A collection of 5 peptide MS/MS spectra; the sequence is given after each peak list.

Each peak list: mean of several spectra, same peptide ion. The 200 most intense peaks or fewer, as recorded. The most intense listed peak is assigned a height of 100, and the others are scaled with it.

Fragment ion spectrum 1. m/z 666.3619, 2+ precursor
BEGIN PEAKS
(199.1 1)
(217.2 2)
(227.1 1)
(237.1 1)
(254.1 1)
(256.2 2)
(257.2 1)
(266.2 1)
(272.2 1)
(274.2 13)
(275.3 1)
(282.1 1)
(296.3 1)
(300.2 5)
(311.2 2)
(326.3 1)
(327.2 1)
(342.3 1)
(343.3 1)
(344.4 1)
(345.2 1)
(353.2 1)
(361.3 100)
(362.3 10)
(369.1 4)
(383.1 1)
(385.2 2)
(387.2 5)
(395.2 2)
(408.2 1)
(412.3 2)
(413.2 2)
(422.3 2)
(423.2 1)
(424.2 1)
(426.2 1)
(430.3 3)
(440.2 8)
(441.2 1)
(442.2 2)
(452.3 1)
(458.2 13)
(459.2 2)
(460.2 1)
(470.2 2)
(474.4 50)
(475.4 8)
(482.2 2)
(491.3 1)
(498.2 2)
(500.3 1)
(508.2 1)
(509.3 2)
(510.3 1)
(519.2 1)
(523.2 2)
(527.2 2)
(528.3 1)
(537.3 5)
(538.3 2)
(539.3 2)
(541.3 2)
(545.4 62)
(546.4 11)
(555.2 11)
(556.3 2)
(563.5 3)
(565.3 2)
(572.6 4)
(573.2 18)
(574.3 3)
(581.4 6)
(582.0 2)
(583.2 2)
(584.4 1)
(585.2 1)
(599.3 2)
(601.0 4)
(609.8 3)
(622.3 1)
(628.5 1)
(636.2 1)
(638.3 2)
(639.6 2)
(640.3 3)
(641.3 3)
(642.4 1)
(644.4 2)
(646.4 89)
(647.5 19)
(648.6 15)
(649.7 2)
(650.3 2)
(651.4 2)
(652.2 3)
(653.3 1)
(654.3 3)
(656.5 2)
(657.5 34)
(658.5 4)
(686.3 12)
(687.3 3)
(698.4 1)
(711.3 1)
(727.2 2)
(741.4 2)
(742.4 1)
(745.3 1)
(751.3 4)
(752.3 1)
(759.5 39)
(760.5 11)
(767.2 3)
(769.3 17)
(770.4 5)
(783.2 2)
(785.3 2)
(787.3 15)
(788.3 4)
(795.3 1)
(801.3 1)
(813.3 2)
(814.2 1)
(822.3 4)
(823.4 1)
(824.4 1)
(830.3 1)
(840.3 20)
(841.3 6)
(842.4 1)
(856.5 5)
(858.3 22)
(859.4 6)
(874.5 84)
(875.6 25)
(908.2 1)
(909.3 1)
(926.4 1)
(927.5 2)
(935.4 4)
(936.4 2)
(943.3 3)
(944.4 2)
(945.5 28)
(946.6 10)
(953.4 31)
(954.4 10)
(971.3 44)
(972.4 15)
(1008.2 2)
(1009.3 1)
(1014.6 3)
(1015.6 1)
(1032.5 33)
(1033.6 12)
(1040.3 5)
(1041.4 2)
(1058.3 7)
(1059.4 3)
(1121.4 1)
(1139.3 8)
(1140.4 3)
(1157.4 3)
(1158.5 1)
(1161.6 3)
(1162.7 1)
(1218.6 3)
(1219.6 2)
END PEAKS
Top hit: LGESADLTAISVR
Confidence: almost certain, 99%
Explained intensity: 76%
Assignments:
274.2  y2
361.3  y3
474.4  y4
545.4  y5
646.4  y6
759.5  y7
874.5  y8
945.5  y9
1032.5  y10
1161.6  y11
581.4  y11++
1218.6  y12
609.8  y12++
300.2  b3
387.2  b4
458.2  b5
573.2  b6
686.3  b7
787.3  b8
858.3  b9
741.4  y7-H2O
856.5  y8-H2O
927.5  y9-H2O
1014.6  y10-H2O
369.1  b4-H2O
440.2  b5-H2O
555.2  b6-H2O
769.3  b8-H2O
840.3  b9-H2O
953.4  b10-H2O
430.3  a5
657.5  parent-H2O++
362.3  y3 M+1
441.2  b5-H2O M+1
459.2  b5 M+1
475.4  y4 M+1
546.4  y5 M+1
556.3  b6-H2O M+1
574.3  b6 M+1
647.5  y6 M+1
687.3  b7 M+1
760.5  y7 M+1
770.4  b8-H2O M+1
788.3  b8 M+1
841.3  b9-H2O M+1
859.4  b9 M+1
875.6  y8 M+1
946.6  y9 M+1
954.4  b10-H2O M+1
1015.6  y10-H2O M+1
1033.6  y10 M+1
1162.7  y11 M+1
1219.6  y12 M+1

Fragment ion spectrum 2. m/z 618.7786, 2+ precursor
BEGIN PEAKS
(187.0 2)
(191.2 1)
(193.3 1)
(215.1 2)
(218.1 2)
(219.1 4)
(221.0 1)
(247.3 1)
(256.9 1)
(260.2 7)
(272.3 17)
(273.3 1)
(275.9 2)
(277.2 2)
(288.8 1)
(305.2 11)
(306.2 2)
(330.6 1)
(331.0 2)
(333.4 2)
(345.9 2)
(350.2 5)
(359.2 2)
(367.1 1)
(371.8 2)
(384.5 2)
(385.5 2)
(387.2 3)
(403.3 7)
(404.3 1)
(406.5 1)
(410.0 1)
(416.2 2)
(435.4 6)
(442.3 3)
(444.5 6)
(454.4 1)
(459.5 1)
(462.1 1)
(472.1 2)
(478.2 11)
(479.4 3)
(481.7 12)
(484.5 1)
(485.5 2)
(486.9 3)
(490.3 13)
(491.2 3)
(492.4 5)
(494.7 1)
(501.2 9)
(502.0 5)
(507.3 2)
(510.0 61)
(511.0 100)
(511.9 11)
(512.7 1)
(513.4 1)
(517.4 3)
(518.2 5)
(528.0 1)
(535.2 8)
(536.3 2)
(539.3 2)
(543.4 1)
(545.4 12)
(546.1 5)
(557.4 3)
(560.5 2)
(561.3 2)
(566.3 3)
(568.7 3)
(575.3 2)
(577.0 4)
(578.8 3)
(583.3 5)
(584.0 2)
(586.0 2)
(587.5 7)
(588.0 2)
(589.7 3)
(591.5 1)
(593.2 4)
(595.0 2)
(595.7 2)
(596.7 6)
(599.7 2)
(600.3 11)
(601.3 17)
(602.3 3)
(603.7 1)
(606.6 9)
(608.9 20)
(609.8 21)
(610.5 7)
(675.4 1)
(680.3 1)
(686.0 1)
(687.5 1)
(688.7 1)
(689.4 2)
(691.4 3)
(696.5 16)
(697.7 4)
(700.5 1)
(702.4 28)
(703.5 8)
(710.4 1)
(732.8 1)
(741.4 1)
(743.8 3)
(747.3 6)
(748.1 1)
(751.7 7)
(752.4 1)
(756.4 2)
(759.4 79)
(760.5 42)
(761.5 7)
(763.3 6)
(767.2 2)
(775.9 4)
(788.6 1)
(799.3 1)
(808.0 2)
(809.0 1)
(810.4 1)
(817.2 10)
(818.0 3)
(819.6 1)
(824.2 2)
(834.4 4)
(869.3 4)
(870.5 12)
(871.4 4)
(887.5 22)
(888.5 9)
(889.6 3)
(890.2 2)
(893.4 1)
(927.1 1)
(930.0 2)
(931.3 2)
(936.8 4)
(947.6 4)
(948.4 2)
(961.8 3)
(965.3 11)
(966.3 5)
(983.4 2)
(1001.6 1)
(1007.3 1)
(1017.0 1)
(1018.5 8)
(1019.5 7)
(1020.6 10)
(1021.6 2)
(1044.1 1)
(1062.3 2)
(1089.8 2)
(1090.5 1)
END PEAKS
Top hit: FAMQGPDSMPR
Confidence: almost certain, 99%
Explained intensity: 44%
From protein: Vitellogenin-2 (VTG2, P02845)
Location: 956-966
Organism: Gallus gallus
Assignments:
272.3  y2
403.3  y3
490.3  y4
702.4  y6
759.4  y7
887.5  y8
1018.5  y9
510.0  y9++
545.4  y10++
219.1  b2
350.2  b3
478.2  b4
535.2  b5
747.3  b7
834.4  b8
965.3  b9
870.5  y8-NH3
518.2  b5-NH3
507.3  a5
609.8  parent-H2O++
404.3  y3 M+1
479.4  b4 M+1
491.2  y4 M+1
536.3  b5 M+1
703.5  y6 M+1
760.5  y7 M+1
871.4  y8-NH3 M+1
888.5  y8 M+1
966.3  b9 M+1

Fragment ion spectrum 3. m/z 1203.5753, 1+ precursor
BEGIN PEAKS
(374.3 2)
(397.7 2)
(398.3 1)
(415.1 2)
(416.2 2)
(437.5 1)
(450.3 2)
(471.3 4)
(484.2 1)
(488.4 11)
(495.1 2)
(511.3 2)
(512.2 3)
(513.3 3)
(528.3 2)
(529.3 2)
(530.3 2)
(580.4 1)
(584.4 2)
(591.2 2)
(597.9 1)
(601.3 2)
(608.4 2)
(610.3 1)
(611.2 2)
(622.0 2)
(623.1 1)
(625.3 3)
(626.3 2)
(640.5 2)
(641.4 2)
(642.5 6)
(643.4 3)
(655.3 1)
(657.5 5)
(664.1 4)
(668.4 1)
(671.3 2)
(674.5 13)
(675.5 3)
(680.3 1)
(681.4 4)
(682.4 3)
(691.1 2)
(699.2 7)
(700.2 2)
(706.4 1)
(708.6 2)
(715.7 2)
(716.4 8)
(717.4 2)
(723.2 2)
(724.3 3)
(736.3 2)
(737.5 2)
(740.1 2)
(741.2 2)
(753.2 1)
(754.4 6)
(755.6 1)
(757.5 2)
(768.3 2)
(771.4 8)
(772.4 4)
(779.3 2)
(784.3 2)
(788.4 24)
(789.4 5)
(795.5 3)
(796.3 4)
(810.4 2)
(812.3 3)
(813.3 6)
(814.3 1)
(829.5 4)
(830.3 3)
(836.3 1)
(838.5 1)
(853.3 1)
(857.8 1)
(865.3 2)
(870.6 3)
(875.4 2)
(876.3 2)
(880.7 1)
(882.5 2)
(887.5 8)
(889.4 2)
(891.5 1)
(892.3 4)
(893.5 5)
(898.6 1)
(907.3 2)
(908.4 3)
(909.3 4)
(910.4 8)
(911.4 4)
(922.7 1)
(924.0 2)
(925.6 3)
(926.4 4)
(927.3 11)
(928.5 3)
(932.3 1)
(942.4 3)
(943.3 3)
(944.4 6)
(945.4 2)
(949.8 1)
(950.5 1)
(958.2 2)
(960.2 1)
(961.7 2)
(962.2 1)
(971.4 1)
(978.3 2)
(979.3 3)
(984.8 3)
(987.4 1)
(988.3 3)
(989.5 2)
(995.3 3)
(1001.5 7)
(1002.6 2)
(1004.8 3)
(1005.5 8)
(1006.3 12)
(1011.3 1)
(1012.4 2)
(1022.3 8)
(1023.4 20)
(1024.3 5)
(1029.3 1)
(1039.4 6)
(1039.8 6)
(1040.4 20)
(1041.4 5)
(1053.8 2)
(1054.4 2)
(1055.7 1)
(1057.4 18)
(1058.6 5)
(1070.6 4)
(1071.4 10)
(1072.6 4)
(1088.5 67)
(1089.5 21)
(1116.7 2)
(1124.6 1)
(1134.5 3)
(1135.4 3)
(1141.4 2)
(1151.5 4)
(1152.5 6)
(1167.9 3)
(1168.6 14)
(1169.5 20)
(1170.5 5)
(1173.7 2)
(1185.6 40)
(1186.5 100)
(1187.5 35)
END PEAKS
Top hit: DSNVNWNNLK
Confidence: almost certain, 99%
Explained intensity: 37%
From protein: Ovotransferrin (P02789)
Location: 459-468
Organism: Gallus gallus
Assignments:
488.4  y4
674.5  y5
788.4  y6
887.5  y7
1088.5  y9
1057.4  b9
1185.6  parent-H2O
1186.5  parent-NH3
675.5  y5 M+1
789.4  y6 M+1
1058.6  b9 M+1
1089.5  y9 M+1

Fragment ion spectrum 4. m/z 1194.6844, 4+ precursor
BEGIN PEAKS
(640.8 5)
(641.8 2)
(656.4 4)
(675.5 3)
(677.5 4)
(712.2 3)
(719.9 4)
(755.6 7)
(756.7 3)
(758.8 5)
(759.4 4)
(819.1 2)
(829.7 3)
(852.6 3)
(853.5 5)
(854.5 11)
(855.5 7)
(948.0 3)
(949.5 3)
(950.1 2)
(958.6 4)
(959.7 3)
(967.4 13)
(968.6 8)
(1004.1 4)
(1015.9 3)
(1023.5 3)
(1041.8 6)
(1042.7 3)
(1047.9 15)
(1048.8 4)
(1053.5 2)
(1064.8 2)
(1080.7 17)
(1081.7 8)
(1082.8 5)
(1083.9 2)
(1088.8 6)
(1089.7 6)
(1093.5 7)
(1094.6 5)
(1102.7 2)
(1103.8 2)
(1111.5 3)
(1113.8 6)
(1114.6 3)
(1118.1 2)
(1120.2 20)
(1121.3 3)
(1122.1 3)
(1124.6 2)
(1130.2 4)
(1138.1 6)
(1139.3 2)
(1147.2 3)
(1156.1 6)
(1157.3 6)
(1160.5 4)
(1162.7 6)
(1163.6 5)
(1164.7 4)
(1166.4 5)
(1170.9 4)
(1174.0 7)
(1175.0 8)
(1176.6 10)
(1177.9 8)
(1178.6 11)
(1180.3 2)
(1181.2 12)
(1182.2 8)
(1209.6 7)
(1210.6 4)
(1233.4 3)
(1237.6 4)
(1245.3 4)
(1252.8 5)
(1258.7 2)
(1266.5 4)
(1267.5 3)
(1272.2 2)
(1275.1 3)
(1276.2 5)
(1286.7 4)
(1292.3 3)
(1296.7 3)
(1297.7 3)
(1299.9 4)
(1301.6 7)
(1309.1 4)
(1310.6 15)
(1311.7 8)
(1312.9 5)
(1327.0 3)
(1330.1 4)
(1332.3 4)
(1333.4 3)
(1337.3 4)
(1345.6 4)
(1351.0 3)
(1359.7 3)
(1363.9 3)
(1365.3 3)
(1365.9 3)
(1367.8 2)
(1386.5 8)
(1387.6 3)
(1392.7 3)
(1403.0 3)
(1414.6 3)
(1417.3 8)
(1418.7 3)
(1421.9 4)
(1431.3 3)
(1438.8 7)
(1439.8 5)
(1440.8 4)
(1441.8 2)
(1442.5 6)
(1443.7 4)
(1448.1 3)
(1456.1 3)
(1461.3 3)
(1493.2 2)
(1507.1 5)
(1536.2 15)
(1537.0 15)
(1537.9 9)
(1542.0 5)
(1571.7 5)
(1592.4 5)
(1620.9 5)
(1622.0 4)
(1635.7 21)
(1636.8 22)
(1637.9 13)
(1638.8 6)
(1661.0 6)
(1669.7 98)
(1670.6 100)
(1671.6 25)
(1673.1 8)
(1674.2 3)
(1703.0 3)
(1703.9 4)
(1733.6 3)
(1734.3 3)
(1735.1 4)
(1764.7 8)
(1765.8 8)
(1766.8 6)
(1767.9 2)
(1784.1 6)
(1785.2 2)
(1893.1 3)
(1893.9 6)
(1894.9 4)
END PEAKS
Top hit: IRMLAAVVLLETKPGLPILMILVDAVLKEPSMQVASFIYSHLR
Confidence: almost certain, 98%
Explained intensity: 29%
From protein: Vitellogenin-1 (VTG1, P87498)
Location: 550-592
Organism: Gallus gallus
Assignments:
1093.5  y9
1635.7  y14
1764.7  y15
1536.2  y27++
1669.7  y30++
854.5  b8
967.4  b9
1209.6  b11
1310.6  b12
1438.8  b13
1047.9  b29+++
1080.7  b10 or b20++
855.5  b8 M+1
968.6  b9 M+1
1094.6  y9 M+1
1210.6  b11 M+1
1311.7  b12 M+1
1439.8  b13 M+1
1636.8  y14 M+1
1765.8  y15 M+1

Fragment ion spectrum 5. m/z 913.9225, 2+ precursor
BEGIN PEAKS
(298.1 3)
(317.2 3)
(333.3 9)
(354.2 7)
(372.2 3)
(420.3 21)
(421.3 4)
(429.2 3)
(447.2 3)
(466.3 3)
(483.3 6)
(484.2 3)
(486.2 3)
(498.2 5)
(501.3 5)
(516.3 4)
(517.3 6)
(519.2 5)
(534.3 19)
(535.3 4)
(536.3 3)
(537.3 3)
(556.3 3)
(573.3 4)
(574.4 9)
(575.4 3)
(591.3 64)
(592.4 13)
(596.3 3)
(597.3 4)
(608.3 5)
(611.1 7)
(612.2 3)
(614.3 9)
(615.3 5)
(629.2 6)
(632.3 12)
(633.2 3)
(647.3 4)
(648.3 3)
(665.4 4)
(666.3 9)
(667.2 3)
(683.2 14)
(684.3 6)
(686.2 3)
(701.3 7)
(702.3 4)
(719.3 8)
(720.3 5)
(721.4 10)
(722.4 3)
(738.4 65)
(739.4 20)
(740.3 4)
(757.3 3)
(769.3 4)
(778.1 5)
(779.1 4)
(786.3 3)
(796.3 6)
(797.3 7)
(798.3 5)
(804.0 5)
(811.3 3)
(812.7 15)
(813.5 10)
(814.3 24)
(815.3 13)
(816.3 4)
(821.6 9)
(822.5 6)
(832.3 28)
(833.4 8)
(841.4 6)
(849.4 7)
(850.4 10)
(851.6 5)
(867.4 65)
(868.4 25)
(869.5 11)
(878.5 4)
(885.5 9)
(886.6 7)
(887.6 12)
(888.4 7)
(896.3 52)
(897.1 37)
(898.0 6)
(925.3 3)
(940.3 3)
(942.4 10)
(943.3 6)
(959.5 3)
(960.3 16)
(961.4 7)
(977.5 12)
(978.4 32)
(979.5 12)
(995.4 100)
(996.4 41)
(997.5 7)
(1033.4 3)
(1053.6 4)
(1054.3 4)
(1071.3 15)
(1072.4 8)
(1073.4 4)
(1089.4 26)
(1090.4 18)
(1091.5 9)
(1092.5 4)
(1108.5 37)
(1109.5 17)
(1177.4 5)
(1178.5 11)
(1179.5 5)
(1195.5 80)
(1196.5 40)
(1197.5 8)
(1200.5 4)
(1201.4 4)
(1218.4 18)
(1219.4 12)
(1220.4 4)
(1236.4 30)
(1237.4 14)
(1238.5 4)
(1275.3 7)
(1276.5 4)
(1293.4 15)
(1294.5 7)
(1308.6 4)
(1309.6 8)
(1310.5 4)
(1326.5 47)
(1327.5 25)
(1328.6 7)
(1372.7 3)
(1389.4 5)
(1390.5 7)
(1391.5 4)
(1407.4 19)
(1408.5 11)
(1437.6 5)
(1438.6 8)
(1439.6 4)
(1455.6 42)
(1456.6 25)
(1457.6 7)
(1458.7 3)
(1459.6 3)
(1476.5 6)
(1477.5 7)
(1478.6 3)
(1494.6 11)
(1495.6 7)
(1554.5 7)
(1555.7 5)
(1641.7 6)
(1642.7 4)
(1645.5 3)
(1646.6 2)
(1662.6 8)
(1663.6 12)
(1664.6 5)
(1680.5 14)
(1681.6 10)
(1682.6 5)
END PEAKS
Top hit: GQSVEMSIQEFGNSWK
Confidence: almost certain, 99%
Explained intensity: 70%
From protein: Mucin-5B (MUC5B, Q98UI9)
Location: 1012-1027
Organism: Gallus gallus
Assignments:
333.3  y2
420.3  y3
534.3  y4
591.3  y5
738.4  y6
867.4  y7
995.4  y8
1108.5  y9
1195.5  y10
1326.5  y11
1455.6  y12
1641.7  y14
821.6  y14++
885.5  y15++
372.2  b4
501.3  b5
632.3  b6
719.3  b7
832.3  b8
960.3  b9
1089.4  b10
1236.4  b11
1293.4  b12
1407.4  b13
1494.6  b14
1680.5  b15
850.4  y7-NH3
978.4  y8-NH3
1178.5  y10-NH3
1308.6  y11-H2O
1437.6  y12-H2O
1438.6  y12-NH3
354.2  b4-H2O
483.3  b5-H2O
614.3  b6-H2O
701.3  b7-H2O
814.3  b8-H2O
942.4  b9-H2O
1071.3  b10-H2O
1218.4  b11-H2O
1390.5  b13-NH3
1476.5  b14-H2O
1477.5  b14-NH3
1662.6  b15-H2O
1663.6  b15-NH3
421.3  y3 M+1
535.3  y4 M+1
592.4  y5 M+1
633.2  b6 M+1
739.4  y6 M+1
833.4  b8 M+1
851.6  y7-NH3 M+1
868.4  y7 M+1
961.4  b9 M+1
979.5  y8-NH3 M+1
996.4  y8 M+1
1090.4  b10 M+1
1109.5  y9 M+1
1179.5  y10-NH3 M+1
1196.5  y10 M+1
1219.4  b11-H2O M+1
1237.4  b11 M+1
1294.5  b12 M+1
1327.5  y11 M+1
1391.5  b13-NH3 M+1
1408.5  b13 M+1
1439.6  y12-NH3 M+1
1456.6  y12 M+1
1478.6  b14-NH3 M+1
1495.6  b14 M+1
1642.7  y14 M+1
1664.6  b15-NH3 M+1
1681.6  b15 M+1

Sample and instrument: Sample from Gallus gallus. Fragmentation technique: CID. Fragment m/z values are accurate only to about 0.5.